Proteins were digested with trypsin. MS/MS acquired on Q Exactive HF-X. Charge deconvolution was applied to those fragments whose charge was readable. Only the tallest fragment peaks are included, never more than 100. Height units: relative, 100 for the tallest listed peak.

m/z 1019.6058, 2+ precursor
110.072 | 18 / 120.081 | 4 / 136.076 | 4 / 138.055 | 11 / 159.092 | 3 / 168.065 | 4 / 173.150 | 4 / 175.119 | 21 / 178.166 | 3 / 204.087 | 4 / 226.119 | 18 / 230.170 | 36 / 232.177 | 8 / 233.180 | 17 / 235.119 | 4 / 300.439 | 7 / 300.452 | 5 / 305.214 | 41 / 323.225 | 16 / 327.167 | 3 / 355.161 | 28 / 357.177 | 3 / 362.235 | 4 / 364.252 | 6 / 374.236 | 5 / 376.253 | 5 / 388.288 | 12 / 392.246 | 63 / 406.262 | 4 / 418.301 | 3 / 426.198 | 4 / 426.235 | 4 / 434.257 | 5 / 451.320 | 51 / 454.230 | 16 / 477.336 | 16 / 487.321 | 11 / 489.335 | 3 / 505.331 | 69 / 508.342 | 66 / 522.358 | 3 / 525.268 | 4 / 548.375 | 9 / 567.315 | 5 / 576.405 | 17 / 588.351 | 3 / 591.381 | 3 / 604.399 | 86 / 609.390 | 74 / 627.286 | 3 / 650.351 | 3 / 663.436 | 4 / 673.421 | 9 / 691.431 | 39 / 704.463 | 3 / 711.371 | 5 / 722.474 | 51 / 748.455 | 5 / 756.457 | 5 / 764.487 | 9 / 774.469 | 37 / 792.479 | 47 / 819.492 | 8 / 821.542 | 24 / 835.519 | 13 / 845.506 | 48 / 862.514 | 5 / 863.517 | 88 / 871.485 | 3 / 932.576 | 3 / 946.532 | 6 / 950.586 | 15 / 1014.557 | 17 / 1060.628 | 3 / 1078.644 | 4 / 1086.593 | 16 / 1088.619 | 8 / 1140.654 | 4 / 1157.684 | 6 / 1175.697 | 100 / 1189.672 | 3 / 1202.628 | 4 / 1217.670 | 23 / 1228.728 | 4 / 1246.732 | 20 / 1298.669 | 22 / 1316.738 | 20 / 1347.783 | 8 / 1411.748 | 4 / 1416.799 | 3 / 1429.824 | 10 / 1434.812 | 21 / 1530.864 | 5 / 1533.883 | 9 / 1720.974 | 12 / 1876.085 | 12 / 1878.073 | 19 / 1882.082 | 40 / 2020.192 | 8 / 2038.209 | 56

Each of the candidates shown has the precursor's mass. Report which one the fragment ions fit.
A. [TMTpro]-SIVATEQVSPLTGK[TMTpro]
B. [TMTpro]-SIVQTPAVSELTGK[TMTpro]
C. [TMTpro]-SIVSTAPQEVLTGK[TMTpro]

C

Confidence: 0.99
Explained peaks: 1175.697 -> y8 | 863.517 -> b6 | 604.399 -> b3 | 609.390 -> y3 | 505.331 -> b2 | 508.342 -> y2 | 392.246 -> b1 | 2038.209 -> precursor | 722.474 -> y4 | 451.320 -> y1 | 845.506 -> b6-H2O | 792.479 -> b5 | 305.214 -> intact tag | 691.431 -> b4 | 774.469 -> b5-H2O | 355.161 -> internal-PQE | 821.542 -> y5 | 1217.670 -> b9 | 1434.812 -> y11 | 1246.732 -> y9 | 1316.738 -> b10 | 226.119 -> internal-PQ | 576.405 -> a3 | 454.230 -> internal-PQEV | 477.336 -> a2 | 950.586 -> y6 | 835.519 -> a6 | 487.321 -> b2-H2O | 1429.824 -> b11 | 764.487 -> a5 | 1533.883 -> y12 | 673.421 -> b4-H2O | 1088.619 -> b8 | 1347.783 -> y10 | 1157.684 -> y8-H2O | 364.252 -> a1 | 567.315 -> internal-PQEVL | 1530.864 -> b12 | 426.198 -> internal-APQE | 1078.644 -> y7 | 1228.728 -> y9-H2O | 663.436 -> a4 | 1416.799 -> y11-H2O | 591.381 -> y3-H2O | 704.463 -> y4-H2O | 357.177 -> internal-QEV | 1189.672 -> a9 | 1060.628 -> y7-H2O | 588.351 -> y8++ | 932.576 -> y6-H2O